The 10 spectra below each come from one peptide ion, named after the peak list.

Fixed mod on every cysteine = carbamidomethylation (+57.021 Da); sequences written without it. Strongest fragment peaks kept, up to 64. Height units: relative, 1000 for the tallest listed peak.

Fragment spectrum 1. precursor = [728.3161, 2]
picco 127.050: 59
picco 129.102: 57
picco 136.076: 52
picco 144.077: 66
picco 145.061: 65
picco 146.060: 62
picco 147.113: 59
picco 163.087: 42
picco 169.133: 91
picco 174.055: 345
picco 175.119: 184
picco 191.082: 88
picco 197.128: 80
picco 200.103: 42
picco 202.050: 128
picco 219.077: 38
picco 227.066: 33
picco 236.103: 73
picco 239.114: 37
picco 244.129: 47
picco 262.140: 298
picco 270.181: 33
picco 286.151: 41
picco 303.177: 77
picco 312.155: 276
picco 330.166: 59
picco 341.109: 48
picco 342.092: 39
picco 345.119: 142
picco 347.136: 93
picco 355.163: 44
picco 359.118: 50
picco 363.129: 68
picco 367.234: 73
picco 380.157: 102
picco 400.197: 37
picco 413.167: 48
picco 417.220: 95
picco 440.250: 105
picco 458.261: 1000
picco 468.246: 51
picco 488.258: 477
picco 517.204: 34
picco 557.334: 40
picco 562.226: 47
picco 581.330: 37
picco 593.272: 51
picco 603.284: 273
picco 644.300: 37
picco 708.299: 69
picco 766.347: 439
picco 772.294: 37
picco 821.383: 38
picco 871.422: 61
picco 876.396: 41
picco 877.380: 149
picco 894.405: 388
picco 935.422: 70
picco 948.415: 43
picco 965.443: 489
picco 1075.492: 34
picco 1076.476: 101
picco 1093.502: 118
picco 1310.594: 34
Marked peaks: 175.119 y_1; 303.177 y_2; 417.220 y_3; 488.258 y_4; 603.284 y_5; 766.347 y_6; 894.405 y_7; 965.443 y_8; 1093.502 y_9; 145.061 b_2; 363.129 b_3; 562.226 b_5; 286.151 y_2-NH3; 400.197 y_3-NH3; 876.396 y_7-H2O; 877.380 y_7-NH3; 948.415 y_8-NH3; 1075.492 y_9-H2O; 1076.476 y_9-NH3; 127.050 b_2-H2O; 345.119 b_3-H2O; 200.103 QA internal; 347.136 W(diox)Q internal; 136.076 immonium Y
ID: GSW(diox)QAQYDANQR
Estimated probability: 90%
Molecular formula: C60H86N20O23; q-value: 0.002; Taxon: Spodoptera frugiperda

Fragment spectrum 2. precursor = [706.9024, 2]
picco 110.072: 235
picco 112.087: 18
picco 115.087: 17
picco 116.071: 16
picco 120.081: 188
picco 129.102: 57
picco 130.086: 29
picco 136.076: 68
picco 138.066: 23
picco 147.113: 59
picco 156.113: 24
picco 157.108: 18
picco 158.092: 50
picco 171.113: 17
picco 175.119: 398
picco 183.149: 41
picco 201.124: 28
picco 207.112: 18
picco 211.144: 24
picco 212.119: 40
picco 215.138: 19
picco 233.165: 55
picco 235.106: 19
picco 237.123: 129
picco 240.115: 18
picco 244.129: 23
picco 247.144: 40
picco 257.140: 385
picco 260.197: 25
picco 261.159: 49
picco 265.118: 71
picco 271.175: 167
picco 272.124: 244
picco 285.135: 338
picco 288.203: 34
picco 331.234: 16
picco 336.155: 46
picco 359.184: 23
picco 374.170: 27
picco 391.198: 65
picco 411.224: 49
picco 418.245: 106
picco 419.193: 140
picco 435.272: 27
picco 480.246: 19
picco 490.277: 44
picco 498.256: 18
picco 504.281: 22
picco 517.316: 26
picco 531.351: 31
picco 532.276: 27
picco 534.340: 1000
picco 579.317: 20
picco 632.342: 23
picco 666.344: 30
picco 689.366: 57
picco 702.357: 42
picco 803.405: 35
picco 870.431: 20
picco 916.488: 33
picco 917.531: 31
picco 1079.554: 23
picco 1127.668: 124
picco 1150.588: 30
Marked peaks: 147.113 y_1; 260.197 y_2; 331.234 y_3; 531.351 y_5; 917.531 y_9; 1127.668 y_11; 285.135 b_2; 129.102 y_1-H2O; 130.086 y_1-NH3; 257.140 a_2; 411.224 PIAE internal; 498.256 PIAES internal; 110.072 immonium H; 120.081 immonium F
ID: HFPIAESVSIALK at M+1
Estimated probability: 99%
Molecular formula: C66H106N16O18; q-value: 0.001

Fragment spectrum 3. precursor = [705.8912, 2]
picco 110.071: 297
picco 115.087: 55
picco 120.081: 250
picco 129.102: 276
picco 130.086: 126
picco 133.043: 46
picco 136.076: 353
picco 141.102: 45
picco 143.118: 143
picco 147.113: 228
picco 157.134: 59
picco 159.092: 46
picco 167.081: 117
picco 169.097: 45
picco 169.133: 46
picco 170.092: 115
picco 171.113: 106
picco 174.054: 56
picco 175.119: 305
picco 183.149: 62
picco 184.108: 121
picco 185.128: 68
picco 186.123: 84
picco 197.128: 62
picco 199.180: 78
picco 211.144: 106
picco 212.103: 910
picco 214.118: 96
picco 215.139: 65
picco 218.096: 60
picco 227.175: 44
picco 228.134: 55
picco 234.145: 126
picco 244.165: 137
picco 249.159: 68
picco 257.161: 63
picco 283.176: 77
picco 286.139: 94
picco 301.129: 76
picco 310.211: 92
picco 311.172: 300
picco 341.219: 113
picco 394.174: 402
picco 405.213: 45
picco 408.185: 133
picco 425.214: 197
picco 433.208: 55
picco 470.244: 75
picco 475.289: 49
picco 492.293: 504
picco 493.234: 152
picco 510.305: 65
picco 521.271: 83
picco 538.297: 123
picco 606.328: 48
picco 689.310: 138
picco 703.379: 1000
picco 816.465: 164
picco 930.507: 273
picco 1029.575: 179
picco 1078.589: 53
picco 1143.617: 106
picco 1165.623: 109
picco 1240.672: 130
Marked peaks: 147.113 y_1; 234.145 y_2; 394.174 y_3; 606.328 y_5; 703.379 y_6; 816.465 y_7; 930.507 y_8; 1029.575 y_9; 1143.617 y_10; 1240.672 y_11; 171.113 b_2; 129.102 y_1-H2O; 130.086 y_1-NH3; 143.118 a_2; 310.211 PLV internal; 311.172 PNV internal; 425.214 PNVN internal; 470.244 PLVC internal; 538.297 PNVNL internal; 133.043 immonium C(cam)
ID: VAPNVNLPLVCSK
Estimated probability: 99%
Molecular formula: C62H107N17O18S; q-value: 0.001

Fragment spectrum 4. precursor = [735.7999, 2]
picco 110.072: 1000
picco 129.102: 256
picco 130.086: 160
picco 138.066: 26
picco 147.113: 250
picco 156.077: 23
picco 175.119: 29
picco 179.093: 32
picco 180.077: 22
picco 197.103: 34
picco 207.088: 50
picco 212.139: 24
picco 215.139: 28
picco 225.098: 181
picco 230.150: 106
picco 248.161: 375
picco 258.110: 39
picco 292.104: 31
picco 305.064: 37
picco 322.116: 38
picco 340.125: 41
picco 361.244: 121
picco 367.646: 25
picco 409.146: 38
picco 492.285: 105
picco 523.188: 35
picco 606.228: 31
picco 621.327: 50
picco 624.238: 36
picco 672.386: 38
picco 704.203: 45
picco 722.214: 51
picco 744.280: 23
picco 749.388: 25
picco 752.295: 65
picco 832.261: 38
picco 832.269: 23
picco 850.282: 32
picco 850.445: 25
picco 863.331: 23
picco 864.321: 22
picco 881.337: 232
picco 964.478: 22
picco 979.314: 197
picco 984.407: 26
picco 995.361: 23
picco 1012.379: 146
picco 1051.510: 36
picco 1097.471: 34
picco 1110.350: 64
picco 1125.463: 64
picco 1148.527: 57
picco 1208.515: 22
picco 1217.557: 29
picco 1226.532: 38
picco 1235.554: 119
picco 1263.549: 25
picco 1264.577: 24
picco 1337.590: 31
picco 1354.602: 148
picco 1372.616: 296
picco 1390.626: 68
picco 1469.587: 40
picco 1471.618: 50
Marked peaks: 147.113 y_1; 248.161 y_2; 361.244 y_3; 492.285 y_4; 621.327 y_5; 749.388 y_6; 964.478 y_8; 225.098 b_2; 340.125 b_3; 722.214 b_6; 979.314 b_8; 1110.350 b_9; 129.102 y_1-H2O; 130.086 y_1-NH3; 230.150 y_2-H2O; 1148.527 y_10-H3PO4; 1235.554 y_11-H3PO4; 207.088 b_2-H2O; 322.116 b_3-H2O; 409.146 b_4-H3PO4; 523.188 b_5-H3PO4; 624.238 b_6-H3PO4; 704.203 b_6-H2O; 752.295 b_7-H3PO4; 832.261 b_7-H2O; 881.337 b_8-H3PO4; 1012.379 b_9-H3PO4; 1125.463 b_10-H3PO4; 197.103 a_2; 215.139 LT internal; 258.110 QE internal; 110.072 immonium H
ID: HSDS(ph)NTQEMLTK
Estimated probability: 85%
Lower-ranked matches: HS(ph)DSNTQEMLTK (confidence 15%)
These differ only in where the modification sits.
Molecular formula: C55H92N17O26PS

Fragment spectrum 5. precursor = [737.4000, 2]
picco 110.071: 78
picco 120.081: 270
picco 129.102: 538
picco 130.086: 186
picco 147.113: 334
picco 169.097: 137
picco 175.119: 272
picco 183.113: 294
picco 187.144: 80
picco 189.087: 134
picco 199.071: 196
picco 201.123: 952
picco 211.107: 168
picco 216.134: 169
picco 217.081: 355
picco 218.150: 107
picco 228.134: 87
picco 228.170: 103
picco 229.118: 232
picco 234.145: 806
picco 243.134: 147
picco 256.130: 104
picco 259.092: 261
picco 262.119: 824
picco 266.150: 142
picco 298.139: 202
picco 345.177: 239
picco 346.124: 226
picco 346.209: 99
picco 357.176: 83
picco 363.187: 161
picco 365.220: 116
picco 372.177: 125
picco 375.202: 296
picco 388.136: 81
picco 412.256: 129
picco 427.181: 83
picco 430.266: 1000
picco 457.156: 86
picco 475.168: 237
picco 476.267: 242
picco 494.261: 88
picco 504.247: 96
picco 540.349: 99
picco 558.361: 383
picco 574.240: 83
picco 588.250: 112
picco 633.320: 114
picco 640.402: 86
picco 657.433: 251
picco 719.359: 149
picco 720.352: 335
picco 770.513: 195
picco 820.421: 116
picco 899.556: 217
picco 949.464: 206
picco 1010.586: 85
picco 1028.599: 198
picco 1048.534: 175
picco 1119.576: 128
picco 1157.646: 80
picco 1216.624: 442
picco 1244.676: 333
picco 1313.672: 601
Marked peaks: 147.113 y_1; 234.145 y_2; 430.266 y_4; 558.361 y_5; 657.433 y_6; 770.513 y_7; 899.556 y_8; 1028.599 y_9; 1157.646 y_10; 1244.676 y_11; 229.118 b_2; 574.240 b_5; 129.102 y_1-H2O; 130.086 y_1-NH3; 216.134 y_2-H2O; 412.256 y_4-H2O; 540.349 y_5-H2O; 640.402 y_6-NH3; 1010.586 y_9-H2O; 211.107 b_2-H2O; 298.139 b_3-H2O; 427.181 b_4-H2O; 201.123 a_2; 189.087 SE-CO internal; 199.071 SE-H2O internal; 217.081 SE internal; 228.170 VK internal; 243.134 EI internal; 259.092 EE internal; 346.124 SEE internal; 372.177 EEI internal; 388.136 EEE internal; 475.168 SEEE internal
ID: EVSEEEIVKPVSK at M+1
Estimated probability: 99%
Molecular formula: C64H109N15O24; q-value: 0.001

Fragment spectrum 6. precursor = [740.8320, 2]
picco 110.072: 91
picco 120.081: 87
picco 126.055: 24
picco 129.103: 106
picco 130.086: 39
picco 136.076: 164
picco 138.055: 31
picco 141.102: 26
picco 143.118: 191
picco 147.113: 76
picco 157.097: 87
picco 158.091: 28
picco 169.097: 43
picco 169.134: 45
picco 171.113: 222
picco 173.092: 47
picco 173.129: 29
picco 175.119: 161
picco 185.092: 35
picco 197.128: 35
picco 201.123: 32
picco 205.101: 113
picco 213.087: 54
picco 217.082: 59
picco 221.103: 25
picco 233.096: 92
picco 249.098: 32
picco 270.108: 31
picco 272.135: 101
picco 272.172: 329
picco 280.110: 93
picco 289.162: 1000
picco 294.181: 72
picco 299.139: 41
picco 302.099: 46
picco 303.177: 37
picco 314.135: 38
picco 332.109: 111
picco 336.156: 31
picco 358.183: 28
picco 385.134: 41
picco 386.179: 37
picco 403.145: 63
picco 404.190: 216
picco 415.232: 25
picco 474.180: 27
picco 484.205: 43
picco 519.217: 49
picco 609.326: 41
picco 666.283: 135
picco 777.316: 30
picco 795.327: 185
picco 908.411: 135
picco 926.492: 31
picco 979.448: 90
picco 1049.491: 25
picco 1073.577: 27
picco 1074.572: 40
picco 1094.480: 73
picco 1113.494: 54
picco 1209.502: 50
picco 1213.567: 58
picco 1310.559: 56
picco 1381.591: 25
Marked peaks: 175.119 y_1; 289.162 y_2; 404.190 y_3; 519.217 y_4; 666.283 y_5; 795.327 y_6; 908.411 y_7; 979.448 y_8; 1094.480 y_9; 1209.502 y_10; 1310.559 y_11; 1381.591 y_12; 171.113 b_2; 158.091 y_1-NH3; 272.135 y_2-NH3; 386.179 y_3-H2O; 777.316 y_6-H2O; 484.205 b_5-H2O; 143.118 a_2; 173.092 AT internal; 217.082 TD internal; 302.099 DDA internal; 332.109 TDD internal; 403.145 ATDD internal; 120.081 immonium F
ID: VATDDALEFDN(deam)NR
Estimated probability: 98%
Molecular formula: C61H93N17O26; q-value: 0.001; Taxon: Spodoptera frugiperda

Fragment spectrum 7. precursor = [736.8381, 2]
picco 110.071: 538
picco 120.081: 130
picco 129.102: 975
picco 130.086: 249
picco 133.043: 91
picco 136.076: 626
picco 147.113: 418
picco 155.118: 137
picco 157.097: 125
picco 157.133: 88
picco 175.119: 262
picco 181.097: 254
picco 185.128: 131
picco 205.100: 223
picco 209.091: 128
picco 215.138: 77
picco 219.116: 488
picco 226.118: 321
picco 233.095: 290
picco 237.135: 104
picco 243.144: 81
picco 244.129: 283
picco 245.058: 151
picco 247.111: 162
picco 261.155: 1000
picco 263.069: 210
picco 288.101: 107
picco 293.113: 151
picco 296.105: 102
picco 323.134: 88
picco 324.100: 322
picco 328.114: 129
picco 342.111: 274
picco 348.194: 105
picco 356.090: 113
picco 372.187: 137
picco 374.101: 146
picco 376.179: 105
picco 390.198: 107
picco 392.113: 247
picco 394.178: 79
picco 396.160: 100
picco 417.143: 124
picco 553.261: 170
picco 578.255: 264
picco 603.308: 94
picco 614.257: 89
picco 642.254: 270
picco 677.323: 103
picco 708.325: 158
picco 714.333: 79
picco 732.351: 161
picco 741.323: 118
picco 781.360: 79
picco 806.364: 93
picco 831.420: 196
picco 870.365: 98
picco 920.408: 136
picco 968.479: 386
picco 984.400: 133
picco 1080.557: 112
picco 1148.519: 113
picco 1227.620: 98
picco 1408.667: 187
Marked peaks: 147.113 y_1; 261.155 y_2; 376.179 y_3; 603.308 y_5; 732.351 y_6; 831.420 y_7; 968.479 y_8; 263.069 b_2; 392.113 b_3; 642.254 b_5; 741.323 b_6; 870.365 b_7; 984.400 b_8; 129.102 y_1-H2O; 130.086 y_1-NH3; 243.144 y_2-H2O; 244.129 y_2-NH3; 245.058 b_2-H2O; 328.114 b_3-CH4SO; 374.101 b_3-H2O; 578.255 b_5-CH4SO; 677.323 b_6-CH4SO; 806.364 b_7-CH4SO; 920.408 b_8-CH4SO; 1148.519 b_10-CH4SO; 614.257 a_5; 110.071 immonium H
ID: (fo)-SM(ox)ELHVENLDNK
Estimated probability: 85%
Lower-ranked matches: S(fo)M(ox)ELHVENLDNK (confidence 5%)
These differ only in where the modification sits.
Molecular formula: C60H97N17O24S; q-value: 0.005; Taxon: Spodoptera frugiperda

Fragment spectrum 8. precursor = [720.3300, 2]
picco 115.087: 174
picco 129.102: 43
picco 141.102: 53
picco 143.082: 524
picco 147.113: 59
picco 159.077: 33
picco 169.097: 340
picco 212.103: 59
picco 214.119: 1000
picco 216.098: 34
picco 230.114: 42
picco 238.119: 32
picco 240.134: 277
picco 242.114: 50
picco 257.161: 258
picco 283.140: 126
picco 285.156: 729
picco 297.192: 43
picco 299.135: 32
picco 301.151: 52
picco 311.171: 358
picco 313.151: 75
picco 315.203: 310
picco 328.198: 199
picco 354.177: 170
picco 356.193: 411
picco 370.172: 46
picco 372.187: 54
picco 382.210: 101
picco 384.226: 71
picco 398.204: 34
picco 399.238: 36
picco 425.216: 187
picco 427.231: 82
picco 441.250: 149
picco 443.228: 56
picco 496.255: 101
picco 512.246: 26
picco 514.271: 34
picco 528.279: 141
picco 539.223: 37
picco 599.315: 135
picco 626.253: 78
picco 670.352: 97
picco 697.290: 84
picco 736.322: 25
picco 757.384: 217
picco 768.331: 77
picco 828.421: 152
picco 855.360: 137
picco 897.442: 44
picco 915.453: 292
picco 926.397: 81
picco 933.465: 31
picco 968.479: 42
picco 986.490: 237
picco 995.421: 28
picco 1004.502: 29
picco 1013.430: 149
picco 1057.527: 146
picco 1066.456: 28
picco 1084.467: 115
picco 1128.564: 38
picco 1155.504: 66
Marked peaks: 147.113 y_1; 315.203 y_3; 539.223 y_5; 626.253 y_6; 697.290 y_7; 768.331 y_8; 855.360 y_9; 926.397 y_10; 1013.430 y_11; 1084.467 y_12; 1155.504 y_13; 143.082 b_2; 214.119 b_3; 285.156 b_4; 356.193 b_5; 427.231 b_6; 129.102 y_1-H2O; 297.192 y_3-H2O; 384.226 y_4-H3PO4; 441.250 y_5-H3PO4; 528.279 y_6-H3PO4; 599.315 y_7-H3PO4; 670.352 y_8-H3PO4; 757.384 y_9-H3PO4; 828.421 y_10-H3PO4; 915.453 y_11-H3PO4; 995.421 y_11-H2O; 986.490 y_12-H3PO4; 1066.456 y_12-H2O; 1057.527 y_13-H3PO4; 1128.564 y_14-H3PO4; 496.255 b_7-H2O; 115.087 a_2; 257.161 a_4; 328.198 a_5; 399.238 a_6; 141.102 PA-CO internal; 159.077 AS internal; 169.097 PA internal; 212.103 AAS-H2O internal; 216.098 ASG internal; 230.114 AAS internal; 301.151 AAAS internal
ID: AAAAAASASAASGS(ph)PAK
Estimated probability: 98%
Molecular formula: C55H95N18O25P; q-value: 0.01; Taxon: Spodoptera frugiperda

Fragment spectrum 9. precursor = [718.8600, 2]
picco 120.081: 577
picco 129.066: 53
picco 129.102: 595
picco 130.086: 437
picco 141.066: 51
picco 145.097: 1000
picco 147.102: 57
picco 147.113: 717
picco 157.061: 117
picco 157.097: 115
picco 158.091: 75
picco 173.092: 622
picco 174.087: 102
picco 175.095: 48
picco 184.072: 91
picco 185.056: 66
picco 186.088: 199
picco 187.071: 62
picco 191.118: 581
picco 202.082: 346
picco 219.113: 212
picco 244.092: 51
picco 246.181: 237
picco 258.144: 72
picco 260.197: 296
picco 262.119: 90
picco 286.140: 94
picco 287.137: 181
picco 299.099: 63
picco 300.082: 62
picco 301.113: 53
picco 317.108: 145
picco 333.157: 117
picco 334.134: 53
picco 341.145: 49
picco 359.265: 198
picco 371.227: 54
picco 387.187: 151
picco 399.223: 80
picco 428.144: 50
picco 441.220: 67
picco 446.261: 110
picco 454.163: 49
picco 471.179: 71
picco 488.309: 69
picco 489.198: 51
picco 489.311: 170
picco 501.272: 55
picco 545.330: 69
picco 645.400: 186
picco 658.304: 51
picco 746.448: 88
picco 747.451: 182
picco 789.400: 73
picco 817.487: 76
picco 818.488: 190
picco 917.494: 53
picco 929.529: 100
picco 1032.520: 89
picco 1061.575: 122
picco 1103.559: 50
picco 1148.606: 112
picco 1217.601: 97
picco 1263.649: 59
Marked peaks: 147.113 y_1; 260.197 y_2; 446.261 y_4; 545.330 y_5; 789.400 y_7; 917.494 y_8; 1032.520 y_9; 1103.559 y_10; 1217.601 y_11; 219.113 b_2; 333.157 b_3; 129.102 y_1-H2O; 130.086 y_1-NH3; 371.227 y_3-H2O; 191.118 a_2; 286.140 EVG internal; 301.113 NAD internal; 399.223 VGEL internal; 120.081 immonium F
ID: AFNADKDEVGELK at M+1
Estimated probability: 99%
Molecular formula: C62H98N16O23; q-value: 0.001

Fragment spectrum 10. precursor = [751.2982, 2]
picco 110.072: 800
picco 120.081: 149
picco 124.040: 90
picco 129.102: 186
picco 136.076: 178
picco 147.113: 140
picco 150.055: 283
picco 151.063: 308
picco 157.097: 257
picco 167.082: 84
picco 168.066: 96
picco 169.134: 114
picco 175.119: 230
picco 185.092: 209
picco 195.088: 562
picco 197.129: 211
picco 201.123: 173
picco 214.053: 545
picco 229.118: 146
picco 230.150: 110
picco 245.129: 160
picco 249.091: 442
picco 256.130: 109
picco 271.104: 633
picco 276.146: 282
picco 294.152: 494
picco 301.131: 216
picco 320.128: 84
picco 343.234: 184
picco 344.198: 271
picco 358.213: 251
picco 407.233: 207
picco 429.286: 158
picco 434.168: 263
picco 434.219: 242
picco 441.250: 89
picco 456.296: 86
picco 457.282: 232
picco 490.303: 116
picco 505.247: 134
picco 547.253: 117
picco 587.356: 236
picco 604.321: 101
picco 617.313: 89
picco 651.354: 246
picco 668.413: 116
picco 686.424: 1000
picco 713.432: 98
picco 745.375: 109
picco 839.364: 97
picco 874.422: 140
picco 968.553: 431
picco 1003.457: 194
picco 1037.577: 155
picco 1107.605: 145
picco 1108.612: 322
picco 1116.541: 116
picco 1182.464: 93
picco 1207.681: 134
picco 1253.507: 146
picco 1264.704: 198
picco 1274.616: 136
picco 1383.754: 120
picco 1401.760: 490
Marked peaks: 271.104 y_2; 547.253 y_4; 839.364 y_6; 1182.464 y_10; 1253.507 y_11; 249.091 b_2; 320.128 b_3; 434.168 b_5; 185.092 b_2-CH4SO; 256.130 b_3-CH4SO; 110.072 immonium H; 136.076 immonium Y
ID: TM(ox)AGGNDYEIYHD
Estimated probability: 99%
Molecular formula: C63H88N16O25S; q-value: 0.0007

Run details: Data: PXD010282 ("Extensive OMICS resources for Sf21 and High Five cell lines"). The study's record names Spodoptera frugiperda and Trichoplusia ni. Cleavage enzyme: trypsin. These are deconvoluted peaks, so an ion of higher charge, the precursor included, can appear at its 1+ m/z.